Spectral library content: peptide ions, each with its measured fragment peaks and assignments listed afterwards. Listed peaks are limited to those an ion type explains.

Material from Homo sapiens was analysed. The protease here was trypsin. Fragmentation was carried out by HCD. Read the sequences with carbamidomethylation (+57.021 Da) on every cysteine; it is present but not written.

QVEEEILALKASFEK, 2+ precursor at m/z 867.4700
(101.071; 14) [a1]
(102.056; 27) [E immonium]
(120.081; 69) [F immonium]
(129.102; 100) [y1-H2O]
(130.087; 20) [y1-NH3]
(147.113; 28) [y1]
(200.140; 53) [a2]
(201.125; 12) [internal-VE-CO]
(210.124; 16) [b2-H2O]
(211.109; 15) [b2-NH3]
(215.139; 17) [internal-EI-CO]
(228.134; 19) [b2]
(229.118; 9) [internal-VE]
(241.082; 30) [internal-EE-H2O]
(242.186; 10) [internal-LK]
(243.133; 11) [internal-EI]
(258.145; 18) [y2-H2O]
(259.093; 45) [internal-EE]
(276.156; 8) [y2]
(339.168; 14) [b3-H2O]
(340.149; 14) [b3-NH3]
(370.127; 14) [internal-EEE-H2O]
(372.178; 8) [internal-EEI]
(388.136; 22) [internal-EEE]
(469.194; 13) [b4-NH3]
(510.256; 15) [y4]
(563.282; 11) [y5-H2O]
(581.295; 26) [y5]
(597.251; 15) [b5-H2O]
(598.231; 16) [b5-NH3]
(615.262; 8) [b5]
(709.387; 23) [y6]
(711.324; 9) [b6-NH3]
(822.469; 18) [y7]
(893.511; 25) [y8]
(1006.595; 30) [y9]
(1119.688; 13) [y10]
Estimated probability: 0.99

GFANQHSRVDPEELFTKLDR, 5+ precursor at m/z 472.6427
(110.072; 3) [H immonium]
(120.081; 100) [F immonium]
(175.120; 13) [y1]
(177.103; 83) [a2]
(186.088; 5) [internal-AN]
(205.098; 13) [b2]
(227.103; 7) [internal-PE]
(316.691; 6) [y5²⁺]
(356.147; 8) [internal-PEE]
(390.224; 6) [y6²⁺]
(403.232; 18) [y3]
(446.768; 6) [y7²⁺]
(458.237; 5) [internal-SRVD]
(461.242; 5) [y19⁵⁺]
(511.292; 5) [y8²⁺]
(531.330; 16) [y4]
(568.971; 8) [y14³⁺]
(614.658; 15) [y15³⁺]
(624.338; 36) [y10²⁺]
(632.376; 24) [y5]
(657.344; 5) [y16³⁺]
(657.675; 8) [y16³⁺ M+1]
(695.359; 6) [y17³⁺]
(779.442; 16) [y6]
(892.531; 5) [y7]
(1021.572; 6) [y8]
Estimated probability: 0.99